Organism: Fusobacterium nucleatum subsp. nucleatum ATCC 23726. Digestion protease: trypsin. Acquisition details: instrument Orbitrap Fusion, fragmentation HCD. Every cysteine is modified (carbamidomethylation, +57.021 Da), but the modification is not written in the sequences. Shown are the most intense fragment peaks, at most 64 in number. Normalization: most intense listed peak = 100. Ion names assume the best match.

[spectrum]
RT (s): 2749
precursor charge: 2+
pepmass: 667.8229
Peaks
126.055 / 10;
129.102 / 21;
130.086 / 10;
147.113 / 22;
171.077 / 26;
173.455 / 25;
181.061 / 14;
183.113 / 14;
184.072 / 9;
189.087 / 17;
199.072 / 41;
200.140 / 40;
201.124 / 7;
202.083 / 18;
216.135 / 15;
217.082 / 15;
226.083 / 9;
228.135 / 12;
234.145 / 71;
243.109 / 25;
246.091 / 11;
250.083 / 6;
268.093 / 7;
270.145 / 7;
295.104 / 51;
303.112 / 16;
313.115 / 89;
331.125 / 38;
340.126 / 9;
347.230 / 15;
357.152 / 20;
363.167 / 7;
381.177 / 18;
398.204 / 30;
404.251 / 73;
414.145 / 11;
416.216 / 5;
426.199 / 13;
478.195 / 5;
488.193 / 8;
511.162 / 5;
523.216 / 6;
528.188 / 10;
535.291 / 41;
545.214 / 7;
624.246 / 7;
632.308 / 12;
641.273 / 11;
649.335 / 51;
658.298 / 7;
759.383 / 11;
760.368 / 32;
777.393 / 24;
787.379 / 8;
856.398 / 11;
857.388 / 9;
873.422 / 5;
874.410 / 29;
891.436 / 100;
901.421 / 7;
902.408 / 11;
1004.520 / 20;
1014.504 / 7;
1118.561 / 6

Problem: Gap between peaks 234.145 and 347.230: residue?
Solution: gap=113.085; residue=leucine or isoleucine (L/I); residue mass=113.084

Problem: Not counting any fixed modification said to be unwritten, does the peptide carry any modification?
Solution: No, none to report.

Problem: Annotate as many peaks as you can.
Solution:
147.113: y1
234.145: y2
347.230: y3
404.251: y4
535.291: y5
649.335: y6
777.393: y7
891.436: y8
1004.520: y9
1118.561: y10
217.082: b2
331.125: b3
129.102: y1-H2O
130.086: y1-NH3
216.135: y2-H2O
632.308: y6-NH3
759.383: y7-H2O
760.368: y7-NH3
873.422: y8-H2O
874.410: y8-NH3
199.072: b2-H2O
313.115: b3-H2O
426.199: b4-H2O
189.087: a2
183.113: internal LS-H2O
184.072: internal SN-H2O
200.140: internal NI-CO
201.124: internal LS
202.083: internal SN
228.135: internal NI
243.109: internal NQ
246.091: internal NM
303.112: internal NMG
357.152: internal NQN
488.193: internal NQNM

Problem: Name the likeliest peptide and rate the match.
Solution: ESNINQNMGLSK
Match confidence: confident
Other possibilities: n/a

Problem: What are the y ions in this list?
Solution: y1, y2, y3, y4, y5, y6, y7, y8, y9 and y10.

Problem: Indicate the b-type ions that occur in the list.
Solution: b2 and b3.

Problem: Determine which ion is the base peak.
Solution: Assignment for m/z 891.436: y8, i.e. the last 8 residues (NQNMGLSK), charge 1+.

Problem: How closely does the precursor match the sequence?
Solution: theoretical_mz=667.8221; error=+1.2 ppm.